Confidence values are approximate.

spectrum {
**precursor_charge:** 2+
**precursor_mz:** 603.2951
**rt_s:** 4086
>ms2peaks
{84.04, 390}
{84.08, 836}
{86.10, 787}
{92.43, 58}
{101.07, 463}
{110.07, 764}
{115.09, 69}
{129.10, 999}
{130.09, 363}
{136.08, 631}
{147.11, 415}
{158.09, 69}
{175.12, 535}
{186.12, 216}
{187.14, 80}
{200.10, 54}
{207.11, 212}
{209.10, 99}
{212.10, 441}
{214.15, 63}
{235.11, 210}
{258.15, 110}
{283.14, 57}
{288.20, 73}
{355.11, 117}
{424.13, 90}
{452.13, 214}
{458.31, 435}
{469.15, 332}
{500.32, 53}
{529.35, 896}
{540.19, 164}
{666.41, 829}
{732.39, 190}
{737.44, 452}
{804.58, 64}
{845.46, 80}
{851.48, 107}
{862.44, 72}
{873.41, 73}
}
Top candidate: C(+57.02)N(-17.03)PNAHAGIIR
Probability: 0.55
Competing matches: C(+57.02)NPN(-17.03)AHAGIIR (0.15)
Too few site-determining ions to place the modification firmly.
Peak identities, assuming the first: 86.10 imm(L/I) | 110.07 imm(H) | 158.09 y1-NH3+ | 175.12 y1+ | 209.10 internal-AH | 212.10 internal-PN | 283.14 internal-PNA | 288.20 y2+ | 355.11 b3+ | 452.13 b4-NH3+ | 458.31 y4+ | 469.15 b4+ | 529.35 y5+ | 540.19 b5+ | 666.41 y6+ | 737.44 y7+ | 851.48 y8+

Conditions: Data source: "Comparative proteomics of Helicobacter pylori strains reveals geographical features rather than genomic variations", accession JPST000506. Conditions of this sample: organism: Helicobacter pylori. Protease used: trypsin.